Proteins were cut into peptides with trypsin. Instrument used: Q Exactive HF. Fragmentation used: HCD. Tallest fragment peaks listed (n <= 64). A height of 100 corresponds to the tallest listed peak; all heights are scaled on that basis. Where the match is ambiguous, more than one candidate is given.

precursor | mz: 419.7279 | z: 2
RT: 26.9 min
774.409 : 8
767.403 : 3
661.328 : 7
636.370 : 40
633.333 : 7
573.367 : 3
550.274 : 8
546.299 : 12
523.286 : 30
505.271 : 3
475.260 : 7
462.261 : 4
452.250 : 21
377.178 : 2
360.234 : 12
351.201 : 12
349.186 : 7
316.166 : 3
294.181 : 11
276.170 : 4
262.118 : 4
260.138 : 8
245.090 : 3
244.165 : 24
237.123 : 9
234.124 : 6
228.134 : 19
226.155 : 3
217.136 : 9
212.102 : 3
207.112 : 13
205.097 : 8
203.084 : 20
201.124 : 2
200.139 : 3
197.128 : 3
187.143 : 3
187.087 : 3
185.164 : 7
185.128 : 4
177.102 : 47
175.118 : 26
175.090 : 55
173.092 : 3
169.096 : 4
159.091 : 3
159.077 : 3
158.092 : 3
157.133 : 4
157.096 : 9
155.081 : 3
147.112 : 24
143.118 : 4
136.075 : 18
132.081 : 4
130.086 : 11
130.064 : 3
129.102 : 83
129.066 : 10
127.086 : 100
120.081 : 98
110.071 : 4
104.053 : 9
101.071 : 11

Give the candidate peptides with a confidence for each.
AMIATGFK
ID confidence: secure, 99%
Close rivals: -

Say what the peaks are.
Imm-F	120.081
y1-H2O	129.102
a2	175.090
y6	636.370
y5	523.286
y1	147.112
y4	452.250
b2	203.084
y3	351.201
y2	294.181
y1-NH3	130.086
Imm-M	104.053
y2-H2O	276.170
y7	767.403
y5-H2O	505.271
b3	316.166
internal ATGF	377.178

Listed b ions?
b2 and b3.